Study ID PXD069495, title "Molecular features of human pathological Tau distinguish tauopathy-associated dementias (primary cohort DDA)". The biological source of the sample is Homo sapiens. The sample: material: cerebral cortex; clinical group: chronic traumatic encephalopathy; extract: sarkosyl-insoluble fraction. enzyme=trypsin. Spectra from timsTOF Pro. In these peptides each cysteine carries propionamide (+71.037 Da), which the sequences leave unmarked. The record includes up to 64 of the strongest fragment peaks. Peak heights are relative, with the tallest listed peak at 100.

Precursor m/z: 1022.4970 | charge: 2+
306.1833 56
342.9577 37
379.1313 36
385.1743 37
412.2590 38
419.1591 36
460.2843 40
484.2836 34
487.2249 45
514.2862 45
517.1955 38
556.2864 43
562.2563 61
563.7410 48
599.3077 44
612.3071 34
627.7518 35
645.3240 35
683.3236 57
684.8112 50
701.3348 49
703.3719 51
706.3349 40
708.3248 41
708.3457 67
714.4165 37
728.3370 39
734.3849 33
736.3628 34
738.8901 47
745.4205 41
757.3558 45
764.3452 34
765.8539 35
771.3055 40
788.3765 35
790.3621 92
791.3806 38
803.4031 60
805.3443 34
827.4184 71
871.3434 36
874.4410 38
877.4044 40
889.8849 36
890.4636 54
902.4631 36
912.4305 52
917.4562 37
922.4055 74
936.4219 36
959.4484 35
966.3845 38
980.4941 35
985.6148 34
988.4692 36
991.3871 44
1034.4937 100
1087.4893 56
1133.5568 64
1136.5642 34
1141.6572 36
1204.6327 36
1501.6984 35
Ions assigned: 562.2563 b5 | 790.3621 b7 +VE | 1034.4937 b9 +ML | 1133.5568 b10 +V | 385.1743 b4-64
Possible identities:
* M[+15.9949]VDSLVEMLVETSDLSIF	35%
* MVDSLVEM[+15.9949]LVETSDLSIF	15%
* something unlisted	50%
Precursor neutral mass: 2042.979 Da